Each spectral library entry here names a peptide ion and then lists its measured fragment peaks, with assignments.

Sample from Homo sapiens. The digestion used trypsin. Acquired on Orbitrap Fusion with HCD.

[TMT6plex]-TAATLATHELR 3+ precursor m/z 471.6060
• 158.093 = 13 y_1-NH3
• 167.092 = 5
• 169.059 = 6
• 173.148 = 6
• 175.119 = 52 y_1
• 226.278 = 17
• 229.128 = 5
• 229.166 = 6
• 230.170 = 47 whole tag
• 239.114 = 17 int(TH)
• 248.179 = 8
• 267.108 = 12 int(HE)
• 277.656 = 42 y_4++
• 278.667 = 5
• 288.203 = 38 y_2
• 315.258 = 22
• 328.176 = 9 y_5++
• 331.215 = 16 b_1
• 343.254 = 58
• 359.211 = 20
• 362.183 = 5
• 368.153 = 9 int(THE)
• 375.269 = 7
• 376.274 = 39
• 390.200 = 14
• 402.256 = 32 b_2
• 403.255 = 7
• 417.245 = 32 y_3
• 418.243 = 10
• 433.236 = 5
• 438.774 = 10
• 444.301 = 76
• 445.289 = 7 a_3
• 454.255 = 8
• 461.233 = 15
• 473.290 = 81 b_3
• 477.322 = 5
• 478.260 = 11
• 489.285 = 14
• 530.316 = 13
• 536.302 = 13
• 537.276 = 6 y_4-NH3
• 546.342 = 13 a_4
• 554.303 = 36 y_4
• 556.327 = 44 b_4-H2O
• 573.330 = 5
• 574.338 = 100 b_4
• 584.323 = 16
• 585.316 = 5
• 655.349 = 40 y_5
• 659.416 = 7
• 669.413 = 14 b_5-H2O
• 670.407 = 5
• 687.424 = 31 b_5
• 688.418 = 5
• 697.396 = 9
• 708.372 = 8 y_6-H2O
• 709.364 = 7 y_6-NH3
• 726.388 = 42 y_6
• 758.464 = 15 b_6
• 759.451 = 6
• 768.442 = 5
• 839.463 = 10 y_7
• 940.509 = 5 y_8
Confidence: 99%

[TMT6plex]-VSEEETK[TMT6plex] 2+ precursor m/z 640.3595
• 141.584 = 2
• 152.319 = 2
• 173.149 = 7
• 175.156 = 5
• 186.152 = 3
• 188.159 = 7
• 226.271 = 15
• 229.166 = 3
• 230.169 = 100 whole tag
• 248.181 = 3
• 301.243 = 26 a_1
• 329.202 = 2
• 329.239 = 23 b_1
• 330.237 = 3
• 376.275 = 20 y_1
• 386.264 = 2
• 388.274 = 2 a_2
• 416.270 = 7 b_2
• 477.321 = 18 y_2
• 517.314 = 7 a_3
• 545.311 = 15 b_3
• 560.359 = 9
• 606.365 = 13 y_3
• 618.346 = 3
• 618.857 = 3
• 629.344 = 4
• 631.353 = 9 precursor-H2O++
• 646.357 = 4 a_4
• 674.352 = 14 b_4
• 735.406 = 12 y_4
• 775.403 = 6 a_5
• 794.345 = 4
• 803.392 = 17 b_5
• 860.436 = 3
• 864.457 = 3 y_5
• 876.439 = 3
• 904.445 = 8 b_6
• 922.455 = 5
• 933.472 = 3 y_6-H2O
• 951.482 = 34 y_6
• 1050.544 = 14
• 1104.573 = 8
• 1121.583 = 19
• 1122.584 = 47
• 1122.893 = 3
• 1123.586 = 53
Confidence: 95%

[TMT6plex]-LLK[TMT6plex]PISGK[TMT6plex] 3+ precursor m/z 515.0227
• 173.150 = 9
• 173.958 = 5
• 175.118 = 19
• 176.159 = 6
• 181.909 = 5
• 185.756 = 5
• 199.177 = 5
• 225.698 = 5
• 226.270 = 31
• 230.169 = 100 whole tag
• 255.144 = 7
• 266.569 = 5
• 272.170 = 32
• 315.258 = 17 a_1
• 343.251 = 30 b_1
• 376.274 = 13 y_1
• 393.302 = 11
• 407.302 = 29 b_3++
• 433.298 = 14 y_2
• 456.337 = 23 b_2
• 498.372 = 10
• 520.325 = 26 y_3
• 544.363 = 12 y_6++
• 544.877 = 5
• 570.415 = 6
• 571.804 = 9
• 593.400 = 8
• 600.906 = 22 y_7++
• 627.447 = 12
• 655.465 = 8
• 657.451 = 18
• 658.476 = 9
• 659.487 = 10
• 692.969 = 27
• 693.470 = 34
• 693.970 = 42
• 694.973 = 51
• 728.499 = 9
• 730.464 = 73 y_5
• 756.482 = 11
• 869.516 = 6
• 872.527 = 8
• 1042.653 = 6
• 1158.770 = 7
• 1233.816 = 8
• 1234.811 = 11
Confidence: 99%

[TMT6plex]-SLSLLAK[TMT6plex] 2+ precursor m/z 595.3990
• 120.080 = 11
• 136.075 = 3
• 159.091 = 3
• 173.149 = 7
• 175.119 = 5
• 175.155 = 5
• 176.159 = 6
• 186.153 = 5
• 188.159 = 9
• 201.123 = 3
• 226.263 = 8
• 230.170 = 100 whole tag
• 248.179 = 5
• 289.207 = 8 a_1
• 301.243 = 3
• 315.258 = 12
• 317.201 = 22 b_1
• 329.239 = 9
• 343.253 = 10
• 376.275 = 37 y_1
• 402.291 = 6 a_2
• 423.767 = 4
• 430.286 = 15 b_2
• 442.323 = 11
• 447.312 = 24 y_2
• 452.945 = 4
• 453.281 = 3
• 467.763 = 4
• 473.305 = 3
• 480.957 = 4
• 481.286 = 5
• 489.330 = 3
• 517.316 = 23 b_3
• 539.336 = 5
• 557.847 = 4
• 558.355 = 3
• 560.396 = 14 y_3
• 564.333 = 3
• 586.393 = 4 precursor-H2O++
• 589.389 = 11
• 602.406 = 6 a_4
• 612.391 = 4 b_4-H2O
• 629.404 = 3
• 630.403 = 26 b_4
• 631.416 = 6
• 658.411 = 3
• 673.483 = 8 y_4
• 676.425 = 7
• 717.396 = 5
• 743.484 = 22 b_5
• 745.448 = 4
• 749.483 = 5
• 760.512 = 15 y_5
• 763.455 = 5
• 814.521 = 13 b_6
• 832.529 = 4
• 846.523 = 12
• 873.603 = 7 y_6
• 934.521 = 6
• 960.630 = 9
• 963.540 = 3
• 991.542 = 13
• 1031.659 = 14
• 1032.664 = 34
Confidence: 95%